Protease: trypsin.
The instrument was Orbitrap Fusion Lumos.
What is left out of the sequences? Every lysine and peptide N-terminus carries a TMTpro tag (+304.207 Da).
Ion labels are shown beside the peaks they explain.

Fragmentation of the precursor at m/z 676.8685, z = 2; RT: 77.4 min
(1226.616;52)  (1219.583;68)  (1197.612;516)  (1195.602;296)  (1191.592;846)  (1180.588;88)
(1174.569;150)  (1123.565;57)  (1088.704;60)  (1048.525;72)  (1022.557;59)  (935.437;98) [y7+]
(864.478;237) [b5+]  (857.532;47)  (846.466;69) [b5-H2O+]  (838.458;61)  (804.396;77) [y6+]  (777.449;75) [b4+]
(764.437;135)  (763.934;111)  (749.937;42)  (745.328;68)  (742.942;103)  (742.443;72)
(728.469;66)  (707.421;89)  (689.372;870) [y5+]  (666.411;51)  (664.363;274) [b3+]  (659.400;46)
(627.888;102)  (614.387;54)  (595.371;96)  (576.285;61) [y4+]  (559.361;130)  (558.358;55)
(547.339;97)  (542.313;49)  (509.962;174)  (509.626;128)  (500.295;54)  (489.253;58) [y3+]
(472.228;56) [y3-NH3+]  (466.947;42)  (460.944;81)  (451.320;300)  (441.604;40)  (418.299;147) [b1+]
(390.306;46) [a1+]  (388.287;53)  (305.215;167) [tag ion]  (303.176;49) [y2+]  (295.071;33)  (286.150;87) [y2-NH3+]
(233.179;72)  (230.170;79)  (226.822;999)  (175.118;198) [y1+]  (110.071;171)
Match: LMDLSWQR (prob. 99%)
Explained intensity: 30%
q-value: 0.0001
Observed mass: 1351.722 Da